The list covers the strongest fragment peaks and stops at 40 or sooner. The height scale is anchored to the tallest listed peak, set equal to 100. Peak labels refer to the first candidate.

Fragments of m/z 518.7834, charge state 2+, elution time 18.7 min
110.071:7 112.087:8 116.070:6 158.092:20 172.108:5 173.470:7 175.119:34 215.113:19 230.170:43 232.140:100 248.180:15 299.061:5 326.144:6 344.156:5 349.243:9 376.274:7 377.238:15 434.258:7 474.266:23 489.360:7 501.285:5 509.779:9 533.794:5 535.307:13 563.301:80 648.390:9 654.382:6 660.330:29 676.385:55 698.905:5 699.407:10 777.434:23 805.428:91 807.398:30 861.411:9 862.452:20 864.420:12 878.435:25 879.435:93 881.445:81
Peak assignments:
175.119 → y1 +R
232.140 → y2 +G
474.266 → y4 +LE
660.330 → y6 +GE
377.238 → b1 +(+229.16)-F
434.258 → b2 +G
563.301 → b3 +E
676.385 → b4 +L
805.428 → b5 +E
862.452 → b6 +G
158.092 → y1-NH3
215.113 → y2-NH3
344.156 → y3-NH3
349.243 → a1
535.307 → a3
648.390 → a4
777.434 → a5
509.779 → p-H2O++
112.087 → imm(R-NH3)
230.170 → tag ion
Possible sequences:
  (+229.16)-FGELEGR (prob. 99%)
PTMs: a TMT 6/10/11-plex tag on the N-terminus
Molecular formula: C43[13C]4H74N11[15N]O14
Monoisotopic mass: 1035.5552 Da
Mass error: -2.8 ppm
Explained intensity: 64%
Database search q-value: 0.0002
Protein's organism: Chaetomium thermophilum
Neutral mass: 1035.552 Da

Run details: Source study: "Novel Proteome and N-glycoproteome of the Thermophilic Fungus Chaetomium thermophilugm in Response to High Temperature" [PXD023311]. The biological source of the sample is Thermochaetoides thermophila. Conditions of this sample: strain: CGMCC 3.17990; material: mycelium; medium: CCM medium; time: 3 days growth; temperature: 30, 50 and 55 °C mixed in one TMT set; fraction: 10. Digestion of the proteins employed trypsin. Tandem mass spectra were obtained on Q Exactive Plus by means of HCD fragmentation.